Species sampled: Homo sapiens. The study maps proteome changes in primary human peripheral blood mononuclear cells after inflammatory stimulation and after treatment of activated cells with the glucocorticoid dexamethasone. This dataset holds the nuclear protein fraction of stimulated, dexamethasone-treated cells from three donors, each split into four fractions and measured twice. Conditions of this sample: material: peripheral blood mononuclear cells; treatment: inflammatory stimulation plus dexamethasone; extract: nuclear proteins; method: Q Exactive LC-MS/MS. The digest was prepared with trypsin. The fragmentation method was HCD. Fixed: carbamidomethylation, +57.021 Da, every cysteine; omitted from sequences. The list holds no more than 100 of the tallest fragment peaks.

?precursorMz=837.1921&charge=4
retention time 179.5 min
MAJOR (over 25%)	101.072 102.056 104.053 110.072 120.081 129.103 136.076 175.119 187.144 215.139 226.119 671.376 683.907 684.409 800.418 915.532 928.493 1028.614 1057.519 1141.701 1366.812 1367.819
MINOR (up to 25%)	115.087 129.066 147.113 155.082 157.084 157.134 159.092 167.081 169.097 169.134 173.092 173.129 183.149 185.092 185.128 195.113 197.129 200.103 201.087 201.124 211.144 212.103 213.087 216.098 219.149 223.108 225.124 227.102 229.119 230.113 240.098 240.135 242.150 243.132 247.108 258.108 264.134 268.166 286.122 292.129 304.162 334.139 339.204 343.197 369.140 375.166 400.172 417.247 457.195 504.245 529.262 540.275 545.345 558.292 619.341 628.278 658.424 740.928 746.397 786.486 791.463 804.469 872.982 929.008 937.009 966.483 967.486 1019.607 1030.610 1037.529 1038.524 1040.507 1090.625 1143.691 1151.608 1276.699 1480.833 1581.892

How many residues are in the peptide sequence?
28 amino acid residues.

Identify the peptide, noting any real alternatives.
KTQAEIEQEMATLQYTNPQLLEQLKIER (confidence 0.99)

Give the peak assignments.
101.072: Imm-Q; 102.056: Imm-E; 104.053: Imm-M; 136.076: Imm-Y; 175.119: y1; 304.162: y2; 339.204: internal PQL; 343.197: internal TLQ; 417.247: y3; 529.262: b9^2; 540.275: b5-18; 545.345: y4; 558.292: b5; 658.424: y5; 671.376: b6; 683.907: y11^2; 684.409: y11^2 M+1; 740.928: y12^2; 786.486: y6; 791.463: y13^2; 800.418: b7; 872.982: y14^2; 915.532: y7; 928.493: y15-17^2; 937.009: y15^2; 1028.614: y8; 1040.507: b9-17; 1057.519: b9; 1141.701: y9; 1366.812: y11; 1367.819: y11 M+1; 1480.833: y12; 1581.892: y13

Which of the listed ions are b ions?
b5, b6, b7 and b9.